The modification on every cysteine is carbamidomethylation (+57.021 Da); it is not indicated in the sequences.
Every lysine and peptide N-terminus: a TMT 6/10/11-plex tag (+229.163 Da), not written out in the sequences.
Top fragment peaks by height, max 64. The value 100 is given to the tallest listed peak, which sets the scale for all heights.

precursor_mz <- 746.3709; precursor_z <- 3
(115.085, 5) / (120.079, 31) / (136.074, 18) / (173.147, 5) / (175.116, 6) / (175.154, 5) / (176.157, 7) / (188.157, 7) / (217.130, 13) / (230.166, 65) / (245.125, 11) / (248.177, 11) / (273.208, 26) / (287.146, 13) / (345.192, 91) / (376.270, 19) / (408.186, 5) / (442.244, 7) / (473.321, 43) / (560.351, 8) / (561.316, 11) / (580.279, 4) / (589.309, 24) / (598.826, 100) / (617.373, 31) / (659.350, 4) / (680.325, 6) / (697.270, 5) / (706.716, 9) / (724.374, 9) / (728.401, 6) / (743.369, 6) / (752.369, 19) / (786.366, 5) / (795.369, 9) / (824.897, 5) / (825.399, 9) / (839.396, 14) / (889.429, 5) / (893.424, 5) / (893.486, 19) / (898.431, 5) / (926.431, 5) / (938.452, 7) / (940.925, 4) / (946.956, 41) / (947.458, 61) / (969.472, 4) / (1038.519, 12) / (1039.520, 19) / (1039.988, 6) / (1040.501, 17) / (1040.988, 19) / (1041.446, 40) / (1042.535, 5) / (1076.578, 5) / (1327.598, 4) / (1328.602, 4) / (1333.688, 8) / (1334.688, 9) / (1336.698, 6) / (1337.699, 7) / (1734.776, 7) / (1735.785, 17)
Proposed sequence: DPFYSSDFRFEGSPK (confidence 0.99)
Chemical formula: C98[13C]8H151N21[15N]2O30
Monoisotopic mass: 2236.1206 Da
Intensity explained: 69%
Bonds covered: 12 of 14
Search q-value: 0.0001
Taxon: Mus musculus
Peak labels:
598.826,y8 2+
345.192,b1
230.166,cleaved tag
947.458,y14 2+ isotope
473.321,y2
946.956,y14 2+
617.373,y4
120.079,imm(F)
589.309,b3
893.486,y6
752.369,b4
376.270,y1
136.074,imm(Y)
839.396,b5
217.130,internal-PF-CO
245.125,internal-PF
561.316,a3
724.374,a4
825.399,y12 2+ isotope
560.351,y3
938.452,y14-NH3 2+
442.244,b2
728.401,y5-H2O
743.369,y11 2+
926.431,b6
898.431,y13 2+
697.270,internal-PFYSSD
824.897,y12 2+
408.186,internal-PFY
889.429,y13-H2O 2+
1328.602,b9-NH3 isotope
1327.598,b9-NH3
580.279,internal-FRFE

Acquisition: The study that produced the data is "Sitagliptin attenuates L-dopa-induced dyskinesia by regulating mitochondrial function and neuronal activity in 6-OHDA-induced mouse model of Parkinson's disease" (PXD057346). Source species: Mus musculus. The sample: run type: fraction series; material: striatum; mixed conditions: vehicle + L-dopa and sitagliptin + L-dopa; fraction: fraction 01. Proteolytic enzyme: trypsin. How were the spectra acquired? On Orbitrap Exploris 240, using HCD.